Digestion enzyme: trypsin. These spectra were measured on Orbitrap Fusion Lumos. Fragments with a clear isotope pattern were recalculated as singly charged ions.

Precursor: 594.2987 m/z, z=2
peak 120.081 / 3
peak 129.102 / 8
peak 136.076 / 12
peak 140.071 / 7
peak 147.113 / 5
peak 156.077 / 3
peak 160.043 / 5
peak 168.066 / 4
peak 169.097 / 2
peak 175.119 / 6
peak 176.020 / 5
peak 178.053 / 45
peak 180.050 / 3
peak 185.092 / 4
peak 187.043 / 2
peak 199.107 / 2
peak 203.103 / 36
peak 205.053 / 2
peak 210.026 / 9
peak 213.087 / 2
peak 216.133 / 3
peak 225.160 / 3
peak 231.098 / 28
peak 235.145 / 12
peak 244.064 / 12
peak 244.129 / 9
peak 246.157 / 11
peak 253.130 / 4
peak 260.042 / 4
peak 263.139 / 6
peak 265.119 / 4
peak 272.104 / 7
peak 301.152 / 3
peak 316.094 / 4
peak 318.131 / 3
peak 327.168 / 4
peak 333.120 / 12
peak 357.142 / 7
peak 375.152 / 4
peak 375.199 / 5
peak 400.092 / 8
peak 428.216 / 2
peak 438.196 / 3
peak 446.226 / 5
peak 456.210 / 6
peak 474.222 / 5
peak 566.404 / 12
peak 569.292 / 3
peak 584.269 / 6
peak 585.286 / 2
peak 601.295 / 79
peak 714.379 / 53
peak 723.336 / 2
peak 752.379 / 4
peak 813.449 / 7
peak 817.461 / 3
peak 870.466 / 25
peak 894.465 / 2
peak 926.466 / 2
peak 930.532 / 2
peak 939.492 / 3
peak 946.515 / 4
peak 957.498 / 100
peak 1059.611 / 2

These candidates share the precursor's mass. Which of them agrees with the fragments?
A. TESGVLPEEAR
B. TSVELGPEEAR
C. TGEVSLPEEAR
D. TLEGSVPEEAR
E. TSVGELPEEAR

It is A, TESGVLPEEAR.

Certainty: near certain
Annotation:
| m/z | ion |
|---|---|
| 175.119 | y1 |
| 246.157 | y2 |
| 375.199 | y3 |
| 601.295 | y5 |
| 301.152 | y5++ |
| 714.379 | y6 |
| 813.449 | y7 |
| 870.466 | y8 |
| 957.498 | y9 |
| 231.098 | b2 |
| 318.131 | b3 |
| 375.152 | b4 |
| 474.222 | b5 |
| 584.269 | y5-NH3 |
| 939.492 | y9-H2O |
| 213.087 | b2-H2O |
| 357.142 | b4-H2O |
| 456.210 | b5-H2O |
| 569.292 | b6-H2O |
| 203.103 | a2 |
| 446.226 | a5 |
| 244.129 | SGV internal |